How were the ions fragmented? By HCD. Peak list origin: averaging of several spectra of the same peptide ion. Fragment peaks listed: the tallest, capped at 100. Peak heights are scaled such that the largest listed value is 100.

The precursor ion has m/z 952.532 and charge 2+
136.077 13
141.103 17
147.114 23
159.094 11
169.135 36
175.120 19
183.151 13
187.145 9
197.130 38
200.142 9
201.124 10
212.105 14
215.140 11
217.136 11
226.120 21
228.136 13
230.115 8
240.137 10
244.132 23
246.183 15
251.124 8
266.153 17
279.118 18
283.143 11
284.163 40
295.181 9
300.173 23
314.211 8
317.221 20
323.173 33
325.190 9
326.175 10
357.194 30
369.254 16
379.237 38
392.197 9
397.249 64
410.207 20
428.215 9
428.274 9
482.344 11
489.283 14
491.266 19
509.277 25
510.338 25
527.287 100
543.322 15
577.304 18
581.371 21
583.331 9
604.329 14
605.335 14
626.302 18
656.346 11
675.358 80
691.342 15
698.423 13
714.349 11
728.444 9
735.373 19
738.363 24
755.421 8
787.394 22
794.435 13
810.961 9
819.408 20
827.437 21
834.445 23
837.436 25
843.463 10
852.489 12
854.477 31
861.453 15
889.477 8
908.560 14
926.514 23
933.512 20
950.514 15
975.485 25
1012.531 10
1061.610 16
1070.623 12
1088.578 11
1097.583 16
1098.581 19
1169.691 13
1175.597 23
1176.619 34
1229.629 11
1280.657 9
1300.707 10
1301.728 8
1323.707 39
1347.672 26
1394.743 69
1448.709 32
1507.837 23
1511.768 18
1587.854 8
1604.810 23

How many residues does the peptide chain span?
The peptide is 18 residues long.

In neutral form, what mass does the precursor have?
The calculation (m/z − 1.00728) × 2 returns 1903.049 Da.

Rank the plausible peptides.
1. PVSLIAFDKVVMTADAVK (0.99)

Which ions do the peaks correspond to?
147.114 is y1 | 169.135 is a2 | 197.130 is b2 | 201.124 is int(SL) | 244.132 is int(DK) | 246.183 is y2 | 266.153 is b3-H2O | 284.163 is b3 | 314.211 is int(SLI) | 317.221 is y3 | 369.254 is a4 | 379.237 is b4-H2O | 397.249 is b4 | 482.344 is a5 | 510.338 is b5 | 581.371 is b6 | 604.329 is y6 | 728.444 is b7 | 735.373 is y7 | 794.435 is b15++ | 810.961 is y15++ | 834.445 is y8 | 843.463 is b8 | 854.477 is y16++ | 933.512 is y9 | 1061.610 is y10 | 1070.623 is b10 | 1169.691 is b11 | 1323.707 is y12 | 1394.743 is y13 | 1507.837 is y14 | 1587.854 is b15

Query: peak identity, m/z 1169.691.
The ion b11 gives the peak at m/z 1169.691; it corresponds to the first 11 residues (PVSLIAFDKVV), charge 1+.

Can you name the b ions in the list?
b2, b3, b4, b5, b6, b7, b8, b10, b11 and b15.

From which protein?
Large ribosomal subunit protein uL4 (rplD, P60723), residues 177 to 194.